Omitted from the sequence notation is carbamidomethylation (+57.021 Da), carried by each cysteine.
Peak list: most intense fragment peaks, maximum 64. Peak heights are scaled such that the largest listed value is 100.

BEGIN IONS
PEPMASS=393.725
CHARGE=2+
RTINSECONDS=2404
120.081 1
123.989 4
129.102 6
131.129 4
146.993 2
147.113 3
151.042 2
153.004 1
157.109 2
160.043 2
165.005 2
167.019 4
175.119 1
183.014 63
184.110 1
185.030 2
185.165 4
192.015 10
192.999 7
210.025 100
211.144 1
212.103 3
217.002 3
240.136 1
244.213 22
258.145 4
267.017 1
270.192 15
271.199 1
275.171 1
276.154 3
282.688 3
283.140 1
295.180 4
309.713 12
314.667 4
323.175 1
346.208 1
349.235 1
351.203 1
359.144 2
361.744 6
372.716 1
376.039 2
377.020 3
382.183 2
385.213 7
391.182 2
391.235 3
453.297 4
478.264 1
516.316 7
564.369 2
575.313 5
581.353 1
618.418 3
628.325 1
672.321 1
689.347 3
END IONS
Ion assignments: y(1)-H2O (129.102) | y(1) (147.113) | y(3)-NH3 (258.145) | y(3) (275.171) | y(4) (346.208) | precursor-NH3++ (385.213) | y(6) (516.316)
Rank 1: (carb)-GGLGLAGAK
Probability: 0.35
Alternative assignments: none in contention
Measured neutral mass: 785.435 Da

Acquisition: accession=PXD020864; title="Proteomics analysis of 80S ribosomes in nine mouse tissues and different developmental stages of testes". The sample was taken from Mus musculus. 80S monosomes isolated; proteins extracted in urea buffer, trypsin digested, desalted on tC18 Sep-Pak; nanoLC (Easy-nLC 1200, PepMap C18 trap and 25 cm analytical column) coupled to Orbitrap Fusion Lumos. The sample: material: kidney; time: adult; extract: 80S ribosome (monosome) proteins. Digestion enzyme: trypsin. The mass spectrometer used was Orbitrap Fusion Lumos, with HCD as the fragmentation method.